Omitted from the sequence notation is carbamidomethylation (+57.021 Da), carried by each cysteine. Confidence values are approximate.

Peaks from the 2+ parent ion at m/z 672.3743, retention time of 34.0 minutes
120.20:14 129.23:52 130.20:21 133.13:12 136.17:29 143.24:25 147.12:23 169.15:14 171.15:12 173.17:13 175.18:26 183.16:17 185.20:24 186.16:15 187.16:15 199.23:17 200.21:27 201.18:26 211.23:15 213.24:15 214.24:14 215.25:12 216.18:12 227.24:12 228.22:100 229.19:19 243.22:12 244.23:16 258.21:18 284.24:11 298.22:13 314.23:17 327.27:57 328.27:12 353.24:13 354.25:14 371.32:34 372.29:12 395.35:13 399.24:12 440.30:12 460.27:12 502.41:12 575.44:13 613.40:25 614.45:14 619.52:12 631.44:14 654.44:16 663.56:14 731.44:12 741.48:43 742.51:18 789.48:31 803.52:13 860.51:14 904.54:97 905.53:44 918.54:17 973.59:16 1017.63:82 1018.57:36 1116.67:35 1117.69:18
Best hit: INVLYQNQPVR
Est. probability: 99%
Mods: none
Calculated mass: 1342.7357 Da
Precursor error: -1.3 ppm
Explained intensity: 54%
Explained peaks:
120.20 14 ?
129.23 52 ?
130.20 21 ?
133.13 12 ?
136.17 29 Imm-Y
143.24 25 ?
147.12 23 ?
169.15 14 ?
171.15 12 ?
173.17 13 ?
175.18 26 y1
183.16 17 ?
185.20 24 ?
186.16 15 ?
187.16 15 ?
199.23 17 ?
200.21 27 a2
201.18 26 ?
211.23 15 b2-NH3
213.24 15 ?
214.24 14 ?
215.25 12 ?
216.18 12 ?
227.24 12 ?
228.22 100 b2
229.19 19 ?
243.22 12 ?
244.23 16 ?
258.21 18 ?
284.24 11 ?
298.22 13 ?
314.23 17 ?
327.27 57 b3
328.27 12 ?
353.24 13 y3-H2O
354.25 14 y3-NH3
371.32 34 y3
372.29 12 y3 iso1
395.35 13 ?
399.24 12 ?
440.30 12 b4
460.27 12 ?
502.41 12 ?
575.44 13 a5
613.40 25 y5
614.45 14 ?
619.52 12 ?
631.44 14 ?
654.44 16 ?
663.56 14 p-H2O^2+
731.44 12 b6
741.48 43 y6
742.51 18 y6 iso1
789.48 31 ?
803.52 13 ?
860.51 14 ?
904.54 97 y7
905.53 44 y7 iso1
918.54 17 ?
973.59 16 b8
1017.63 82 y8
1018.57 36 y8 iso1
1116.67 35 y9
1117.69 18 y9 iso1

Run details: Species sampled: Exaiptasia diaphana. Recorded for this sample: material: host tissue fraction (symbionts removed). For digestion, trypsin was used. Fragmentation: HCD; instrument: Orbitrap Fusion Lumos. Fragment tolerance: 0.5 m/z.